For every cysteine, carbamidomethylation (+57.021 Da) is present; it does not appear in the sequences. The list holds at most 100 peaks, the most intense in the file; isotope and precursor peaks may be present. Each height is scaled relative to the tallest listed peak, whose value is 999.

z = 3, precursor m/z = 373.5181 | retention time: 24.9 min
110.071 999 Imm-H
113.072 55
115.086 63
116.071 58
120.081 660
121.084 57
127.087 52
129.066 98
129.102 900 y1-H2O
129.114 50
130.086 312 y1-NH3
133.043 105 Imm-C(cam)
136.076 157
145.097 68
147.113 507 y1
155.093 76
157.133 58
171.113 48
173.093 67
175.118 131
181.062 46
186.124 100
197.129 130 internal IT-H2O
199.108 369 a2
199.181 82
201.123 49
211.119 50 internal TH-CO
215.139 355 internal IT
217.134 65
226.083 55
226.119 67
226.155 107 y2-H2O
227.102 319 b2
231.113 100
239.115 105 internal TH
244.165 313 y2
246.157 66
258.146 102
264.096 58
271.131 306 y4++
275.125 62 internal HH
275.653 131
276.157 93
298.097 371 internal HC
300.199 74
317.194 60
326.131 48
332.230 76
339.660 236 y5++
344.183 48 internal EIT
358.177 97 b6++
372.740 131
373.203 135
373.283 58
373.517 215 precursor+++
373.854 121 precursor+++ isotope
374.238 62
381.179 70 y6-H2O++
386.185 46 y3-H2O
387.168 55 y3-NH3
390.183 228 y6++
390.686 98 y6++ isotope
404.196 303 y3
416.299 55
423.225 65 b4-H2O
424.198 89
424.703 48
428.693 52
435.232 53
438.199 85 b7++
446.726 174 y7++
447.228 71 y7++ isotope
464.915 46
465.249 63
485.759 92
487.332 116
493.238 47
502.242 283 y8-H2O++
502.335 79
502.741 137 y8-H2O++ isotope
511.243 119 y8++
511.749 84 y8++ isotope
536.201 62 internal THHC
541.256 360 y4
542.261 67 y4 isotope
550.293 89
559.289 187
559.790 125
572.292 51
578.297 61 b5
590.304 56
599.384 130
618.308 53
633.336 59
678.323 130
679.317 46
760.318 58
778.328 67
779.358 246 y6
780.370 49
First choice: PEITHHCPK [0.99]
Chemical formula: C48H75N15O14S
Precursor error: -1.2 ppm
Share of listed intensity explained: 62%
Bond coverage: 8 of 8
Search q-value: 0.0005
Precursor neutral mass: 1117.532 Da
Stretches of unproven order: none

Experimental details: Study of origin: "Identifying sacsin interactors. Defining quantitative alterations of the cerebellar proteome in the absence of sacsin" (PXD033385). Species listed for the study: Homo sapiens and Mus musculus. For digestion, trypsin was used. The peptide ions were fragmented by HCD.